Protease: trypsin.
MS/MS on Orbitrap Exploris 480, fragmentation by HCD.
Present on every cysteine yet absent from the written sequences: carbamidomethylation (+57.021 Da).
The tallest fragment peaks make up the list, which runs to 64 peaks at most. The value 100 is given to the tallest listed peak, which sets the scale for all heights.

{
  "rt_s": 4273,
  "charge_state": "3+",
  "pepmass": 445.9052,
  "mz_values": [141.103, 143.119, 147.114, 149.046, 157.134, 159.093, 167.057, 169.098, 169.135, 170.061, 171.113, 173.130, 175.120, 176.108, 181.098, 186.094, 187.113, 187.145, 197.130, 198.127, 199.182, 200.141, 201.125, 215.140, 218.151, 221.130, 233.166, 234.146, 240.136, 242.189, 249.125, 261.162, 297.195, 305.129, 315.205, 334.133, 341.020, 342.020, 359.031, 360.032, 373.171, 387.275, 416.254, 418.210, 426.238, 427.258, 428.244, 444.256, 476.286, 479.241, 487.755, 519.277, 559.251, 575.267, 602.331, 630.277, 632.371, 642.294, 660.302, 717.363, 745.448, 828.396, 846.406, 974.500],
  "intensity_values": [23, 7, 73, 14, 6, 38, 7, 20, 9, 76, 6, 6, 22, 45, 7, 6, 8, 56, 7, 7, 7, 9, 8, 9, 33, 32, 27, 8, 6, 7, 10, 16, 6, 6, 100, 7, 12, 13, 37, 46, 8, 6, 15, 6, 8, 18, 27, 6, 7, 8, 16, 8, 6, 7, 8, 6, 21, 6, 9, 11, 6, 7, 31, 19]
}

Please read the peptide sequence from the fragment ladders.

Precursor m/z 445.9052, charge 3+, neutral mass 1334.694 Da.

Reading the y ions from the C-terminus, with water plus a proton (19.018) as the start:
y1 147.114: +128.096 = K
y2 218.151: +71.037 = A
y3 315.205: +97.054 = P
y4 416.254: +101.049 = T
y5 602.331: +186.077 = W
y6 717.363: +115.032 = D
y7 846.406: +129.043 = E
y8 974.500: +128.094 = K
Taking the last y ion from MH+ leaves 361.20 = a gap, not read here

These singly charged ions give only part of the sequence: <361.20>KEDWTPAK.

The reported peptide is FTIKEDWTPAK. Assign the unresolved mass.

The gap of 361.20 is FTI, calculated 361.200.
Calculated mass 1334.687 Da; observed 1334.694 Da.

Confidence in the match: 99%
Annotated peaks: 147.114 (y1), 159.093 (W immonium), 200.141 (y2-H2O), 201.125 (y2-NH3), 218.151 (y2), 221.130 (a2), 249.125 (b2), 297.195 (y3-H2O), 315.205 (y3), 416.254 (y4), 479.241 (y8-NH3^2), 487.755 (y8^2), 559.251 (internal KEDW), 602.331 (y5), 717.363 (y6), 828.396 (y7-H2O), 846.406 (y7), 974.500 (y8)